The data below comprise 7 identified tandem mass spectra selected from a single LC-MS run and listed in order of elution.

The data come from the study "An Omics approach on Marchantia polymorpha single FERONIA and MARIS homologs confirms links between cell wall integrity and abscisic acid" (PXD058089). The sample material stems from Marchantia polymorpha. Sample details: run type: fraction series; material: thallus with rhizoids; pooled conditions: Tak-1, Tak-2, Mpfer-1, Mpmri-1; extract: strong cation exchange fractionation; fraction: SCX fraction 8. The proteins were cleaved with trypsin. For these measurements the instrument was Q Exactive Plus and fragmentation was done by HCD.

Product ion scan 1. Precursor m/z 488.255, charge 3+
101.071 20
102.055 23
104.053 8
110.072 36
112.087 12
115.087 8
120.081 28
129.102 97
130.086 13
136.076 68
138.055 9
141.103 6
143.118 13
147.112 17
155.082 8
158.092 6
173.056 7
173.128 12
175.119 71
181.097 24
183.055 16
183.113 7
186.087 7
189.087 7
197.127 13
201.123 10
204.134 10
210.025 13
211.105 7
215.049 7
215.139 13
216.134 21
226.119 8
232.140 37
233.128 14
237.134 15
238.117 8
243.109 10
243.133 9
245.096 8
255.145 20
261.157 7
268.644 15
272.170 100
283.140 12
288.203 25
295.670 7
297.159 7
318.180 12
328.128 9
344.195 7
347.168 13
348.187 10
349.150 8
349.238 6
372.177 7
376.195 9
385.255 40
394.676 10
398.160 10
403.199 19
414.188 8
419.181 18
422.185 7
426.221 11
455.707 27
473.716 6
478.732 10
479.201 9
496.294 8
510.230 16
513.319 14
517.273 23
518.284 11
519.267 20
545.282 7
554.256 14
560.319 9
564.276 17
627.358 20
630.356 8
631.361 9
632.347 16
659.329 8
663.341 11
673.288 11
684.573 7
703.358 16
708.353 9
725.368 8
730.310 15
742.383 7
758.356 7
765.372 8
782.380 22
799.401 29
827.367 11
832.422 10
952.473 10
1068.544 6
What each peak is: 175.12 y1, 272.17 y2, 385.26 y3, 513.32 y4, 627.36 y5, 742.38 y6, 799.40 y7, 216.13 b2, 344.20 b3, 564.28 b5, 663.34 b6, 158.09 y1-NH3, 255.15 y2-NH3, 496.29 y4-NH3, 725.37 y6-NH3, 782.38 y7-NH3, 349.15 internal QGY, 101.07 imm Q, 112.09 imm R-NH3, 136.08 imm Y
Call: SKQGYVGDNQIPR at M+1 (confidence 0.99)
Formula: C62H100N20O21
Monoisotopic mass: 1460.7372 Da
Intensity explained: 33%
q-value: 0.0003

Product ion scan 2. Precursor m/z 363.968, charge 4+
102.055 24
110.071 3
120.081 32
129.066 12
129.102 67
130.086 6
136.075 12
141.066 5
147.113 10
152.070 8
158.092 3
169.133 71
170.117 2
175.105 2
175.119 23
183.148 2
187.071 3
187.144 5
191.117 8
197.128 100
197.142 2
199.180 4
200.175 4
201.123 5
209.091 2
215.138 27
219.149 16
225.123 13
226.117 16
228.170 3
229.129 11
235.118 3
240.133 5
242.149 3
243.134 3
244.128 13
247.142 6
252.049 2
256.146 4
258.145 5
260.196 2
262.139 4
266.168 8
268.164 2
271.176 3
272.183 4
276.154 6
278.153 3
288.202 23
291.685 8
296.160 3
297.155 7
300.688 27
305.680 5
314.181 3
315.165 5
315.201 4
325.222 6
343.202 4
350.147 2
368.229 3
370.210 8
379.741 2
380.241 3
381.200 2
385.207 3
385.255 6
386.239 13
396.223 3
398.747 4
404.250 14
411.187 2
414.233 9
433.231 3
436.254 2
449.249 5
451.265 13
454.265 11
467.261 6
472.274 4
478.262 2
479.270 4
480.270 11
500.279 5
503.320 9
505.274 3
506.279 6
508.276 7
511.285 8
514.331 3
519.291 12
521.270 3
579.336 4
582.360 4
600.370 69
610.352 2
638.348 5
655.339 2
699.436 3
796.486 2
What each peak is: 147.11 y1, 276.15 y2, 404.25 y3, 503.32 y4, 600.37 y5, 300.69 y5++, 699.44 y6, 796.49 y7, 398.75 y7++, 266.17 y7+++, 243.13 b2, 129.10 y1-H2O, 130.09 y1-NH3, 258.15 y2-H2O, 386.24 y3-H2O, 582.36 y5-H2O, 291.69 y5-H2O++, 225.12 b2-H2O, 296.16 b3-H2O, 411.19 b4-H2O, 638.35 b6-H2O, 102.06 a1, 215.14 a2, 315.17 internal ADK, 325.22 internal KVP, 414.23 internal ADKV, 454.27 internal PVKE
Call: ELADKVPVPVKEK at M+1 (confidence 0.99)
Formula: C66H114N16O20
Monoisotopic mass: 1450.8395 Da
Intensity explained: 38%
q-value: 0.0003

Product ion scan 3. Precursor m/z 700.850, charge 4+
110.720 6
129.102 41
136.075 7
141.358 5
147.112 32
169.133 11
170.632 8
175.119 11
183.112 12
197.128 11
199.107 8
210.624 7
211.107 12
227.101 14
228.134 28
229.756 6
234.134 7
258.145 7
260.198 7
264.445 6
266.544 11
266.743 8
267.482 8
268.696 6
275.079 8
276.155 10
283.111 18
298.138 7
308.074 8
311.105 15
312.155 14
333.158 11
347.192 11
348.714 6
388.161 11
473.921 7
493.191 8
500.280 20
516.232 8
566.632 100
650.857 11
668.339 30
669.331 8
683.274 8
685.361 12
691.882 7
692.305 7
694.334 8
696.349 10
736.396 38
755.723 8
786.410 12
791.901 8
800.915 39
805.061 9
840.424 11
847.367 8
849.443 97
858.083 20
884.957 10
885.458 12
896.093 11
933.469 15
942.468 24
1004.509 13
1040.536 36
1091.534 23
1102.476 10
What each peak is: 147.11 y1, 276.16 y2, 347.19 y3, 500.28 y9++, 736.40 y14++, 800.92 y15++, 849.44 y16++, 566.63 y16+++, 884.96 y17++, 942.47 y18++, 1040.54 y20++, 755.72 y22+++, 858.08 y24+++, 896.09 y25+++, 228.13 b2, 388.16 b3, 516.23 b9++, 129.10 y1-H2O, 258.15 y2-H2O, 691.88 y13-H2O++, 791.90 y15-H2O++, 840.42 y16-H2O++, 933.47 y18-H2O++, 211.11 b2-NH3, 696.35 prec-NH3++++, 169.13 internal PV-CO, 197.13 internal PV, 199.11 internal PE-CO, 227.10 internal PE, 275.08 internal NC[Carbamidomethyl], 298.14 internal APE, 308.07 internal C[Carbamidomethyl]M[Oxidation], 312.16 internal PVD, 333.16 internal M[Oxidation]GK, 493.19 internal C[Carbamidomethyl]M[Oxidation]GK, 885.46 y17++ 13C
Call: LNC[Carbamidomethyl]M[Oxidation]GKPVDAPEATNSVVRPVSNAEK at M+1 (confidence 0.98)
Formula: C116H195N35O41S2
Monoisotopic mass: 2798.3691 Da
Intensity explained: 69%
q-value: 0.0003

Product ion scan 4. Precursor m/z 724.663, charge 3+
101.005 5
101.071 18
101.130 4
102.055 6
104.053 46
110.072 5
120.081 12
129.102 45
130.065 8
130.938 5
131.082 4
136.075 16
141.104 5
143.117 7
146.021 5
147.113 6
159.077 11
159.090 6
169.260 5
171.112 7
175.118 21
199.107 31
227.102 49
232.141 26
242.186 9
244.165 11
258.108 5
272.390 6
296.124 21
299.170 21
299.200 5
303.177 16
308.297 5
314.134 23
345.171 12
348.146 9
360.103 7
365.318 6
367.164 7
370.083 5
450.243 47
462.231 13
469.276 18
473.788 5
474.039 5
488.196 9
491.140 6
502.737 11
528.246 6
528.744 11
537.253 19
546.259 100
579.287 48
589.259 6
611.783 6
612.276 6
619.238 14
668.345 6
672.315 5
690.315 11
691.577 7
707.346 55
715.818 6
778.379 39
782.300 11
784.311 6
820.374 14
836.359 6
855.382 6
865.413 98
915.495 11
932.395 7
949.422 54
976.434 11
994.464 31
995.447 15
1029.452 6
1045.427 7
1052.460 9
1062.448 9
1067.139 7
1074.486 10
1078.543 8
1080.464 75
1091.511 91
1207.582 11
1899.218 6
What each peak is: 175.12 y1, 232.14 y2, 303.18 y3, 450.24 y4, 579.29 y5, 707.35 y6, 778.38 y7, 865.41 y8, 994.46 y9, 1091.51 y10, 546.26 y10++, 611.78 y11++, 855.38 y15++, 1029.45 y18++, 171.11 b2, 299.17 b3, 462.23 b4, 820.37 b7, 949.42 b8, 1080.46 b9, 589.26 b10++, 690.32 y6-NH3, 345.17 y6-H2O++, 976.43 y9-H2O, 1074.49 y10-NH3, 537.25 y10-H2O++, 932.40 b8-NH3, 1062.45 b9-H2O, 143.12 a2, 131.08 internal SA-CO, 159.08 internal SA, 199.11 internal PE-CO, 227.10 internal PE, 258.11 internal QE, 296.12 internal PES-H2O, 314.13 internal PES, 360.10 internal DDE, 488.20 internal KDDE, 491.14 internal DDEM, 101.07 imm Q, 102.06 imm E, 104.05 imm M, 120.08 imm F, 136.08 imm Y
Call: IGQYKDDEMPESAQEFAGR at M+1 (confidence 0.99)
Formula: C92H139N25O34S
Monoisotopic mass: 2169.9637 Da
Intensity explained: 76%
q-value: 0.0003

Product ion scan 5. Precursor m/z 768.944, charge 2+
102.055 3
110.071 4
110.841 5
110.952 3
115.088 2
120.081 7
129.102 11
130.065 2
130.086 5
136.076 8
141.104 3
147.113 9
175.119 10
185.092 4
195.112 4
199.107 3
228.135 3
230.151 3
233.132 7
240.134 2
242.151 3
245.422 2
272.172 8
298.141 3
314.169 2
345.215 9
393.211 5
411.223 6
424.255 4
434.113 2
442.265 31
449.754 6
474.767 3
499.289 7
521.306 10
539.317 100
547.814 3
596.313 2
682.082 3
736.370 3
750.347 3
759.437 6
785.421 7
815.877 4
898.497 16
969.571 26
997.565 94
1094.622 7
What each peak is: 147.11 y1, 345.22 y3, 442.27 y4, 539.32 y5, 785.42 b7, 393.21 b7++, 898.50 b8, 449.75 b8++, 997.57 b9, 499.29 b9++, 1094.62 b10, 547.81 b10++, 129.10 y1-H2O, 130.09 y1-NH3, 230.15 y2-H2O, 424.26 y4-H2O, 521.31 y5-H2O, 969.57 a9, 759.44 prec-H2O++, 195.11 internal PP, 199.11 internal PT, 102.06 imm E
Call: RTGEVLELVPPPTK at M+1 (confidence 0.90)
Formula: C69H118N18O21
Monoisotopic mass: 1534.8719 Da
Intensity explained: 78%
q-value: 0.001

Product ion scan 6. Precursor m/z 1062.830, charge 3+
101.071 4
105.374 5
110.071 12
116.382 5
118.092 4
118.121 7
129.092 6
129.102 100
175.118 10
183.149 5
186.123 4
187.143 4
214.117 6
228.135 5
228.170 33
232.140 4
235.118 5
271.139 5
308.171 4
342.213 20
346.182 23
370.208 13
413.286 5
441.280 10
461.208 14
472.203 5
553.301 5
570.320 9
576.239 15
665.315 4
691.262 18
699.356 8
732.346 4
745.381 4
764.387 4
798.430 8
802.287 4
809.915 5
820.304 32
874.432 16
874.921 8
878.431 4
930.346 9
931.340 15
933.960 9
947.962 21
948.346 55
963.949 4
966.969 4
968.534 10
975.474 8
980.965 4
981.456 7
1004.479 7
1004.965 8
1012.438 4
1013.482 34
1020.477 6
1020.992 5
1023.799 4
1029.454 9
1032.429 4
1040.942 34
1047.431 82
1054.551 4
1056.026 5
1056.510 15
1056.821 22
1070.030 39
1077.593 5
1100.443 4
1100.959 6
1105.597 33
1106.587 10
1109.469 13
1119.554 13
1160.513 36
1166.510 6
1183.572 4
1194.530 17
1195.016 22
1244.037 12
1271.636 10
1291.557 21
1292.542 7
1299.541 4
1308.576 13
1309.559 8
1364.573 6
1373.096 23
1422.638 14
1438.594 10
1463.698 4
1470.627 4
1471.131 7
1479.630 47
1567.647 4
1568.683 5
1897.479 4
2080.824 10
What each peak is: 175.12 y1, 232.14 y2, 346.18 y3, 461.21 y4, 576.24 y5, 691.26 y6, 820.30 y7, 1047.43 y9, 1160.51 y10, 1291.56 y11, 1567.65 y13, 1040.94 y18++, 1109.47 y19++, 1194.53 y21++, 1244.04 y22++, 1308.58 y23++, 1373.10 y24++, 1422.64 y25++, 1479.63 y26++, 228.17 b2, 342.21 b3, 441.28 b4, 570.32 b5, 699.36 b6, 798.43 b7, 968.53 b9, 1105.60 b10, 553.30 b10++, 745.38 b14++, 809.92 b15++, 874.43 b16++, 947.96 b17++, 1013.48 b18++, 1070.03 b19++, 1119.55 b20++, 1183.57 b21++, 802.29 y7-H2O, 930.35 y8-H2O, 931.34 y8-NH3, 1032.43 y18-NH3++, 1100.96 y19-NH3++, 1364.57 y24-NH3++, 1470.63 y26-H2O++, 1471.13 y26-NH3++, 1004.48 b18-H2O++, 1004.97 b18-NH3++, 413.29 a4, 1056.82 prec-NH3+++, 186.12 internal NV-CO, 214.12 internal NV, 228.14 internal VQ, 235.12 internal HP, 308.17 internal GLH, 472.20 internal NVEE, 101.07 imm Q, 110.07 imm H
Call: VKNVEEVGLHPGTEEEFMIVQEDDDNGR at M+1 (confidence 0.99)
Formula: C134H209N37O51S
Monoisotopic mass: 3184.4619 Da
Intensity explained: 66%
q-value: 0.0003

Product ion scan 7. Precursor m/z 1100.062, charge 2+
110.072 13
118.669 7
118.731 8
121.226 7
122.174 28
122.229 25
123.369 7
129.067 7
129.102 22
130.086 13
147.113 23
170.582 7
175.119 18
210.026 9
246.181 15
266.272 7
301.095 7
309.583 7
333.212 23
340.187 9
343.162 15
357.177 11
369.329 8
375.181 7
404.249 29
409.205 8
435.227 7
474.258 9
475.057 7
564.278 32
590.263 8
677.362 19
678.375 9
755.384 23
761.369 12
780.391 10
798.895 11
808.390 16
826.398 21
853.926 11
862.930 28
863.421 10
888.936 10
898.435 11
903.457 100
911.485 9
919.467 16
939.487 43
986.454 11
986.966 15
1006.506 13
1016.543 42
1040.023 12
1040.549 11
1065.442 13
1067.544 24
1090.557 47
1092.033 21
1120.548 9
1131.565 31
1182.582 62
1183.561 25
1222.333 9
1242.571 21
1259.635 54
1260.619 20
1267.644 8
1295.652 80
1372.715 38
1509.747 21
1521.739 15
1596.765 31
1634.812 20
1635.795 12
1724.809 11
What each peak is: 147.11 y1, 246.18 y2, 333.21 y3, 404.25 y4, 564.28 y5, 677.36 y6, 903.46 y8, 1016.54 y9, 1131.57 y10, 1259.64 y11, 1372.72 y12, 1509.75 y13, 755.38 y13++, 798.90 y14++, 862.93 y15++, 919.47 y16++, 1006.51 y18++, 474.26 b5, 826.40 b8, 939.49 b9, 1067.54 b10, 1182.58 b11, 1295.65 b12, 1521.74 b14, 761.37 b14++, 1634.81 b15, 129.10 y1-H2O, 130.09 y1-NH3, 853.93 y15-H2O++, 343.16 b4-H2O, 808.39 b8-H2O, 888.94 b16-H2O++, 911.49 a9, 1090.56 prec-H2O++, 340.19 internal LPE, 357.18 internal LQD, 110.07 imm H
Call: VSSSIQSHLQDLPELC[Carbamidomethyl]ASVK at M+1 (confidence 0.99)
Formula: C93H156N26O33S
Monoisotopic mass: 2197.1049 Da
Intensity explained: 68%
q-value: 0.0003